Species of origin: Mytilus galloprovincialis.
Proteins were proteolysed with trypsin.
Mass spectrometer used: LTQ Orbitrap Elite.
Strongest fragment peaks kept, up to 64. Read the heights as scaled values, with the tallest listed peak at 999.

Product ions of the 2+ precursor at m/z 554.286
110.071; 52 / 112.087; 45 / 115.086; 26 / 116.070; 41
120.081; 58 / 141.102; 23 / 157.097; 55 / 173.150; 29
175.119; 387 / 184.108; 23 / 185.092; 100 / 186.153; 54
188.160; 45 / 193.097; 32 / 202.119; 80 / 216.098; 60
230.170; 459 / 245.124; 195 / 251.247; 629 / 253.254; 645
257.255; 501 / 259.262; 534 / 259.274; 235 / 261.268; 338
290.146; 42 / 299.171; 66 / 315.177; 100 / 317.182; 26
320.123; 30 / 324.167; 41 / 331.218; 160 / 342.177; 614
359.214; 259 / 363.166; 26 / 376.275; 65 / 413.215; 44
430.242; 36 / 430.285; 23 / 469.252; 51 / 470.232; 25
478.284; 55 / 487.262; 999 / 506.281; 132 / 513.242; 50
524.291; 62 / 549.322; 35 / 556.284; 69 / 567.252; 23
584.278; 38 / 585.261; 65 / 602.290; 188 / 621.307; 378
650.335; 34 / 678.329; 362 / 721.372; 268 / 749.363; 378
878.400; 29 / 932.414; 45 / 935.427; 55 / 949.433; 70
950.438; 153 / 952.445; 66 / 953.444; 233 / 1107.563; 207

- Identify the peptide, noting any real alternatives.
  (+229.16)-EFN(+0.98)GAPSR, confident

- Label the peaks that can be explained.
  imm. R-NH3 at 112.087 | imm. F at 120.081 | internal PS-CO at 157.097 | y1 at 175.119 | internal PS at 185.092 | cleaved tag at 230.170 | y2-NH3 at 245.124 | internal FN(+0.98)G at 320.123 | a1 at 331.218 | y3-NH3 at 342.177 | b1 at 359.214 | y4-NH3 at 413.215 | y4 at 430.242 | y5-H2O at 469.252 | y5-NH3 at 470.232 | a2 at 478.284 | y5 at 487.262 | b2 at 506.281 | y6-H2O at 584.278 | y6-NH3 at 585.261 | y6 at 602.290 | b3 at 621.307 | a4 at 650.335 | b4 at 678.329 | a5 at 721.372 | b5 at 749.363 | precursor at 1107.563

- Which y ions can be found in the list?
  y1, y4, y5 and y6.

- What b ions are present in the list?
  b1, b2, b3, b4 and b5.

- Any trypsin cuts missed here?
  Zero.

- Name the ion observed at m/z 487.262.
  m/z 487.262: y5, the last 5 residues (GAPSR), charge 1+.